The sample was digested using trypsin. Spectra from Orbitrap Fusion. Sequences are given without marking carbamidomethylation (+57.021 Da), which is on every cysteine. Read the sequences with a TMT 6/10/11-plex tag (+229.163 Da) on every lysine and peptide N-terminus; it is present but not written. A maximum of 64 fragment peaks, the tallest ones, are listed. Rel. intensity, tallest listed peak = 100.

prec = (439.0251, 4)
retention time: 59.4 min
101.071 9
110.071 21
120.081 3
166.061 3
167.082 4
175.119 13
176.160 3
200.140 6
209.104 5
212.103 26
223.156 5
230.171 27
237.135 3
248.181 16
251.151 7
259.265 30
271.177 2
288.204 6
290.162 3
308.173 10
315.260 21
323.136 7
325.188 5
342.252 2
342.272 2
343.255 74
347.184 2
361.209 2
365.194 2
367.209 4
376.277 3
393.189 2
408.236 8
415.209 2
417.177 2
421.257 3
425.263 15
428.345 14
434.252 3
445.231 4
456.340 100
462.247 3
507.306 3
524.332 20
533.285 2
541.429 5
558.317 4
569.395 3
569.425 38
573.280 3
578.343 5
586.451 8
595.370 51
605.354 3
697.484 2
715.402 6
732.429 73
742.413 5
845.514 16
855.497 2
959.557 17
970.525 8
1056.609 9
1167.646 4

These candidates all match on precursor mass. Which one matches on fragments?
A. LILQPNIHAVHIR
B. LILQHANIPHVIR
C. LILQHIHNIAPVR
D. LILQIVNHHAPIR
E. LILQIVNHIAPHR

A, i.e. LILQPNIHAVHIR. Looking at matched b and y ions, we get 13 for A, 8 for B, 6 for C, 7 for D and 6 for E.

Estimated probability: 0.99
Fragment matches:
y1	175.12
y2	288.20
y3	425.26
y4	524.33
y5	595.37
y6	732.43
y7	845.51
y8	959.56
y9	1056.61
b1	343.26
b2	456.34
b3	569.43
b4	697.48
y2-NH3	271.18
y3-NH3	408.24
y4-NH3	507.31
y5-NH3	578.34
y6-NH3	715.40
y10-NH3	1167.65
a1	315.26
a2	428.35
a3	541.43
internal-HA	209.10
internal-PN	212.10
internal-IH-CO	223.16
internal-VH	237.14
internal-IH	251.15
internal-HAV	308.17
internal-PNI	325.19
internal-NIH	365.19
internal-IHAV	421.26
internal-HAVH	445.23
internal-PNIH	462.25
internal-PNIHA	533.29
immonium Q	101.07
immonium H	110.07
intact tag	230.17